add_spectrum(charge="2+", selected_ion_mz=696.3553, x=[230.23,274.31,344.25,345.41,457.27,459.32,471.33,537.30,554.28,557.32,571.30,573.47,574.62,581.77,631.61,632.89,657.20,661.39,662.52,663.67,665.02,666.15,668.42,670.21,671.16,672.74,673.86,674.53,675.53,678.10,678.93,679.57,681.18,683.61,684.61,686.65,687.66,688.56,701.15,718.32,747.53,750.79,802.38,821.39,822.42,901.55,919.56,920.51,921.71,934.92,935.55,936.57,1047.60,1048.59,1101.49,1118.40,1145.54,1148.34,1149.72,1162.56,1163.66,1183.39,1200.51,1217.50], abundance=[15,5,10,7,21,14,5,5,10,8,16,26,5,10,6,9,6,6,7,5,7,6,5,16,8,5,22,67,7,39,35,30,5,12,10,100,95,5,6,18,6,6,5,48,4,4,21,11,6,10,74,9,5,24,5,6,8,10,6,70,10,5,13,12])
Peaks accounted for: 274.31 y2; 459.32 y4; 573.47 y5; 674.53 y6; 821.39 y7; 935.55 y8; 1048.59 y9; 1162.56 y10; 581.77 y10²⁺; 230.23 b2; 344.25 b3; 457.27 b4; 571.30 b5; 718.32 b6; 1047.60 b9; 1118.40 b10; 1217.50 b11; 1145.54 y10-NH3; 554.28 b5-NH3; 802.38 b7-NH3; 1101.49 b10-NH3; 1200.51 b11-NH3; 574.62 y5 M+1; 675.53 y6 M+1; 822.42 y7 M+1; 936.57 y8 M+1; 1163.66 y10 M+1
Possible identities:
#1 TQNLNFTNNAVR (prob. 99%)
Modified residues: none | Formula: C58H94N20O20 | Calculated monoisotopic mass: 1390.6953 Da | Error: +0.5 ppm | Intensity explained: 48% | Cleavages seen: 10 of 11 | Measured neutral mass: 1390.696 Da | Order taken from the database: T1-Q2

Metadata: Species listed for the study: Bathymodiolus thermophilus and Bathymodiolus azoricus. Protease: trypsin. Expect fragment mass errors of up to 0.5 m/z.